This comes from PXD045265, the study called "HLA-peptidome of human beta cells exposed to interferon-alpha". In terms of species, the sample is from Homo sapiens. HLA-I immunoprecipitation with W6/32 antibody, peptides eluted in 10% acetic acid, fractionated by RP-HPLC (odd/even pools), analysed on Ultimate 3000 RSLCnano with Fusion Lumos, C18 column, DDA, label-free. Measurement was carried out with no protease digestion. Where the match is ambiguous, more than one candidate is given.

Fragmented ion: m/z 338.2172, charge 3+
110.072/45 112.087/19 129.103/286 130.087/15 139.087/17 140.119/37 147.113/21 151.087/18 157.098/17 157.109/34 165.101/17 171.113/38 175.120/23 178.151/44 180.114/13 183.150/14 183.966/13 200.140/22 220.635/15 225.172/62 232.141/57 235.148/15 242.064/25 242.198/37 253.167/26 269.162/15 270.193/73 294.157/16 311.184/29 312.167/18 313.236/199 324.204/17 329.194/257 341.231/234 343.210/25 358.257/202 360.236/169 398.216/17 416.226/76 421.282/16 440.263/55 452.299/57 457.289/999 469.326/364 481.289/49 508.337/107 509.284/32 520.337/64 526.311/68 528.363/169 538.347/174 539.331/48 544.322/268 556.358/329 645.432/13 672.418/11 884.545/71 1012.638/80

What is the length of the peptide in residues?
Number of residues: 9.

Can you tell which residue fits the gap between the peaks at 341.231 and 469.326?
Gap 128.095: lysine (K), residue mass 128.095.

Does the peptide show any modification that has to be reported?
No, nothing to report.

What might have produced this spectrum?
RLAKSPGRK (99%)

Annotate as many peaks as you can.
112.087: immonium R-17 | 129.103: y1-18 | 130.087: y1-17 | 147.113: y1 | 200.140: int. AK | 220.635: y4-17^2 | 242.198: a2 | 253.167: b2-17 | 270.193: b2 | 311.184: int. PGR | 313.236: a3 | 324.204: b3-17 | 341.231: b3 | 343.210: y3-17 | 360.236: y3 | 398.216: int. SPGR | 440.263: y4-17 | 452.299: b4-17 | 457.289: y4 | 469.326: b4 | 526.311: y5-18 | 528.363: a5 | 538.347: b5-18 | 539.331: b5-17 | 544.322: y5 | 556.358: b5 | 672.418: y6 | 1012.638: precursor

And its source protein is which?
Suppressor of SWI4 1 homolog (PPAN, Q9NQ55), residues 410 to 418.

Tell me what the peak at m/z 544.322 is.
Assignment for m/z 544.322: y5, i.e. the last 5 residues (SPGRK), charge 1+.